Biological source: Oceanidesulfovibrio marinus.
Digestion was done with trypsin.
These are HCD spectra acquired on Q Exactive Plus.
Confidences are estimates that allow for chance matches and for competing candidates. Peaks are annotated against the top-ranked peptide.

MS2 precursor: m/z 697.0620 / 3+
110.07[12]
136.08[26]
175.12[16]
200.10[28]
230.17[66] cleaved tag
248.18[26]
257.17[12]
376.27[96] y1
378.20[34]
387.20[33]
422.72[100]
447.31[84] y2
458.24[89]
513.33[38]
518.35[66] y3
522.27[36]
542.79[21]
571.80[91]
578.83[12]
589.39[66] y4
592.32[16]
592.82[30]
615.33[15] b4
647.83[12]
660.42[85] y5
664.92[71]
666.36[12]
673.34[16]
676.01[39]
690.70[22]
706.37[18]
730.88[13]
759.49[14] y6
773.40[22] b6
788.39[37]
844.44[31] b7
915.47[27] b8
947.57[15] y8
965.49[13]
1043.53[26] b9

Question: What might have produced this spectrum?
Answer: [TMT6plex]-QAGESAAAQVSTVAAAAK[TMT6plex] - secure

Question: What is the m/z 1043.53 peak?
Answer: The peak at m/z 1043.53 belongs to b9, i.e. the first 9 residues (QAGESAAAQ), charge 1+.

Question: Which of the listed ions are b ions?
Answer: b4, b6, b7, b8 and b9.